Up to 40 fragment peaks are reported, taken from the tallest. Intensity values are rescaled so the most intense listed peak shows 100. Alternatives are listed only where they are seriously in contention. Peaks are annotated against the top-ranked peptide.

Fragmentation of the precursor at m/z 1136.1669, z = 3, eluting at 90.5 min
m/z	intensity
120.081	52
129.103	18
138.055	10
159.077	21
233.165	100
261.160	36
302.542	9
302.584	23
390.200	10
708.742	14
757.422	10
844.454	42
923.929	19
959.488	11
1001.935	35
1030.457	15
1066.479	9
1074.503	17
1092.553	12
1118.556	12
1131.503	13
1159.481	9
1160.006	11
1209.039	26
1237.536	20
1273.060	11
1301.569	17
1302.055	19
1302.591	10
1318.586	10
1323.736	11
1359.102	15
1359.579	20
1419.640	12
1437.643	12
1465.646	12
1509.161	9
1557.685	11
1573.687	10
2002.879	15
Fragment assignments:
757.422,y6
844.454,y7
959.488,y8
1074.503,y9
1318.586,y11
1419.640,y12
2002.879,y17
1001.935,y17++
1066.479,y18++
1159.481,y19++
1209.039,y20++
1237.536,y21++
1273.060,y22++
1301.569,y23++
1359.102,y24++
1465.646,y27++
1509.161,y28++
261.160,b2
390.200,b3
1573.687,b29++
233.165,a2
120.081,immonium F
Ranked matches:
* FIESGGVDGAGVE[Carbamidomethyl]EPVEEETEDDDSPRKDEL, low
* FIESGGVDGAGVEE[Carbamidomethyl]PVEEETEDDDSPRKDEL, very low
The peaks do not settle the modification site.
From protein: Protein disulfide-isomerase (GEV33_011482, A0A8J6HC11) | Residues: 468-498

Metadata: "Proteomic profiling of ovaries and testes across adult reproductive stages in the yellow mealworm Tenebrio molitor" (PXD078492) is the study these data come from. Sample source (organism): Tenebrio molitor. Gonad proteins digested to peptides; EASY-nLC 1200 with C18 trap and 15 cm analytical column, 120-min gradient, Q Exactive HF, data-dependent acquisition. Experimental condition: material: ovary; time: 1 days post-eclosion. Enzyme: trypsin. MS2 spectra: HCD, acquired on Q Exactive HF.